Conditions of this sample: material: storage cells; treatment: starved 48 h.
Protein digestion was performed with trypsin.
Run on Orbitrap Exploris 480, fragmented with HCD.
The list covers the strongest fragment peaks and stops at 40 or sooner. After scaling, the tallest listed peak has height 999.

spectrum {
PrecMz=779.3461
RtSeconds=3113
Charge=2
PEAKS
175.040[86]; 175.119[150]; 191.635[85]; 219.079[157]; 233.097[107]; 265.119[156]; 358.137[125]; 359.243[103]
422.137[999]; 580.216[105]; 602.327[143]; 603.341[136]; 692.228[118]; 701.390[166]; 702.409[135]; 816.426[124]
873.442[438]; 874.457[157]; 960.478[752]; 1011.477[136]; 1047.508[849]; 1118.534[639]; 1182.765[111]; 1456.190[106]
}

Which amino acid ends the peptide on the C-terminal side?
The residue is arginine (R).

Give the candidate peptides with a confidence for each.
EYM(ox)ASSGDVNEALR
Confidence: 99%

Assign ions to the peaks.
175.119 -> y1 | 359.243 -> y3 | 602.327 -> y5 | 701.390 -> y6 | 816.426 -> y7 | 873.442 -> y8 | 960.478 -> y9 | 1047.508 -> y10 | 1118.534 -> y11 | 422.137 -> b3-H2O | 580.216 -> b5-H2O | 265.119 -> a2 | 219.079 -> internal M(ox)A

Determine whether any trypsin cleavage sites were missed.
No missed cleavages.

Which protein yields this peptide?
Programmed cell death protein 4 (RvY_07243-1, A0A1D1V417, Ramazzottius varieornatus), residues 351 to 364.